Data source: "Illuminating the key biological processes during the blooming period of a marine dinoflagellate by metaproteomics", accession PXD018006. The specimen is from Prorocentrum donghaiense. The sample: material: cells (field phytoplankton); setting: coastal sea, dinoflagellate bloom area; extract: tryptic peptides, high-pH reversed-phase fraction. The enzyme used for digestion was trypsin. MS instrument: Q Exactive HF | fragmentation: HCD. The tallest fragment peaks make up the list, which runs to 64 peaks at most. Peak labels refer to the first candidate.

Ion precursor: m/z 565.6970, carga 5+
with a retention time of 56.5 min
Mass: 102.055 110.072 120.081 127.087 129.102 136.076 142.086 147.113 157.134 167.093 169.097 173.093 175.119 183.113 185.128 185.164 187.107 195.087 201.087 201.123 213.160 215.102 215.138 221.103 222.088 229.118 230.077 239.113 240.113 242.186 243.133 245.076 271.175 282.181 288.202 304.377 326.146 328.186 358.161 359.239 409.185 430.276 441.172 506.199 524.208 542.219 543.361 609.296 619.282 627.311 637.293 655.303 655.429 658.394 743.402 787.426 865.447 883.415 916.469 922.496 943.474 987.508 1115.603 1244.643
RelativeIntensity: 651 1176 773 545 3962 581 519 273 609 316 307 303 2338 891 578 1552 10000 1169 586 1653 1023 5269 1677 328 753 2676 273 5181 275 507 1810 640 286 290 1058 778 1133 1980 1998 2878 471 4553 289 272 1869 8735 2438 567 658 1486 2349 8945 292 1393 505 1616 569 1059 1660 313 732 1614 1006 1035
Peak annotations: 175.119 y1; 288.202 y2; 359.239 y3; 430.276 y4; 543.361 y5; 658.394 y6; 787.426 y7; 916.469 y8; 987.508 y9; 1115.603 y10; 1244.643 y11; 865.447 y15^2+; 239.113 b2; 326.146 b3; 271.175 y2-NH3; 221.103 b2-H2O; 358.161 internal LED; 102.055 imm E; 110.072 imm H
Best candidate: THSSDILDLLEDLKEKAEEDLAALR (99%)
PTMs: none | Chemical formula: C121H202N32O45 | Mass error: -0.6 ppm | Matched intensity: 32% | Cleavages seen: 14 of 24 | Protein match: EF-hand domain-containing protein (PCOR1329_LOCUS14376, A0ABN9QUT7) | Measured neutral mass: 2823.449 Da | Residues the ladder does not order: T1-H2, S4-L10, E11-K14